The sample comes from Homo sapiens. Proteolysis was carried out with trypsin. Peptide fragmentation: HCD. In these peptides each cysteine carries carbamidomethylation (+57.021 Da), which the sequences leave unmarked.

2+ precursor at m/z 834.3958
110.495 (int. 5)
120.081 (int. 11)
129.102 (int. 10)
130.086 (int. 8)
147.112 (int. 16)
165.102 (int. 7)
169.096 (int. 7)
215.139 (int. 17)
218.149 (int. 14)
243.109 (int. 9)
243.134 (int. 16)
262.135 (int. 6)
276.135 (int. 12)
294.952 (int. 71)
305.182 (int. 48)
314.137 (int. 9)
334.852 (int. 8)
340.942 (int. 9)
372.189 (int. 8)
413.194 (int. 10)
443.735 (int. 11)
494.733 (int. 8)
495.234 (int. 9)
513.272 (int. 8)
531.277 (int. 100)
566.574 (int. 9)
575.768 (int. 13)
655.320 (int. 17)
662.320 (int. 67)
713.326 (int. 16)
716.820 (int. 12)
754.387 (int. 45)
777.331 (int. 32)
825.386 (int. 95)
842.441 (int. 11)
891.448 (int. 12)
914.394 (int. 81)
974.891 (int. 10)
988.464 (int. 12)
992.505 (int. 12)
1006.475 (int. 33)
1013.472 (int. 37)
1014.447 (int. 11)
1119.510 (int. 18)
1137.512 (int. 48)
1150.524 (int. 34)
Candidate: ELFQHVHDMPESAK [0.99]
Calculated monoisotopic mass: 1666.7773 Da | Precursor error: -0.2 ppm | Share of listed intensity explained: 79% | Protein match: Rho GTPase-activating protein 19 (ARHGAP19, Q14CB8) | Position in protein: 375-388 | Organism: Homo sapiens | Precursor neutral mass: 1666.777 Da | Order not shown by the fragments: E1-L2, F3-Q4, P10-E11
Fragment assignments: 120.081: imm(F), 129.102: y1-H2O, 130.086: y1-NH3, 147.112: y1, 215.139: a2, 218.149: y2, 243.134: b2, 276.135: FQ internal, 305.182: y3, 314.137: PES internal, 372.189: b3-H2O, 413.194: FQH internal, 494.733: b8-H2O²⁺, 495.234: b8-H2O²⁺ 13C, 513.272: y5-H2O, 531.277: y5, 575.768: y10²⁺, 655.320: b5, 662.320: y6, 713.326: y12²⁺, 716.820: b12-H2O²⁺, 754.387: b6, 825.386: prec-H2O²⁺, 891.448: b7, 914.394: y8, 988.464: b8-H2O, 1006.475: b8, 1013.472: y9, 1119.510: b9-H2O, 1137.512: b9, 1150.524: y10